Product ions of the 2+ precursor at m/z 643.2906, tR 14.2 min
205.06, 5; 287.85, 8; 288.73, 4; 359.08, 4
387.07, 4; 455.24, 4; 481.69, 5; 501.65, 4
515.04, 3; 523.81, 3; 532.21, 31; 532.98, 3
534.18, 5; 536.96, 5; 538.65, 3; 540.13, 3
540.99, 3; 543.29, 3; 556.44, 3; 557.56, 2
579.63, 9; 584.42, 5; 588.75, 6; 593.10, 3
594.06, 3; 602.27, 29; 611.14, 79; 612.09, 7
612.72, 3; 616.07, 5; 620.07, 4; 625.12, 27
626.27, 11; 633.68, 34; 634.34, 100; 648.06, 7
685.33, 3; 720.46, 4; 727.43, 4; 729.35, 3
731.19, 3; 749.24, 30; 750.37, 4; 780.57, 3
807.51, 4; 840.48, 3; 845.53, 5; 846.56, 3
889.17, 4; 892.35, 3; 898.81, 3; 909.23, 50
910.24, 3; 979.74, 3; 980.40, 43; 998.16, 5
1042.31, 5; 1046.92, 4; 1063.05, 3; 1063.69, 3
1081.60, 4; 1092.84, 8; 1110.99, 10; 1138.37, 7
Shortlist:
#1 M[Oxidation]GTAC[Carbamidomethyl]TNM[Oxidation]VLR, probability 99%
Modifications: oxidation on M1, carbamidomethylation on C5 and oxidation on M8; Elemental formula: C49H88N16O18S3; Calculated mass: 1284.5625 Da; Precursor mass error: +3.3 ppm; Protein: 4-hydroxy-tetrahydrodipicolinate reductase (dapB, A0A2T5ILL8); Measured neutral mass: 1284.567 Da
Assignments: 387.07 y3 +VLR, 534.18 y4 +M[Oxidation], 648.06 y5 +N, 749.24 y6 +T, 909.23 y7 +C[Carbamidomethyl], 980.40 y8 +A, 1138.37 y10 +GT, 205.06 b2 +M[Oxidation]G, 536.96 b5 +TAC[Carbamidomethyl], 998.16 b9, 1110.99 b10 +L, 731.19 y6-H2O, 532.21 y9-H2O(2+), 359.08 b4-H2O, 620.07 b6-H2O, 634.34 precursor-H2O(2+), 750.37 y6 13C, 910.24 y7 13C

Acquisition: The specimen is from Trichococcus patagoniensis. Experimental condition: strain: DSM 18806T; material: cells; treatment: growth at 0 °C; extract: French press lysate, in-gel tryptic digest; fraction: gel slice c. The protein sample was treated with trypsin for digestion. Fragmentation was carried out by CID, with LTQ Orbitrap as the instrument. MS2 resolution: low (0.5 m/z tolerance).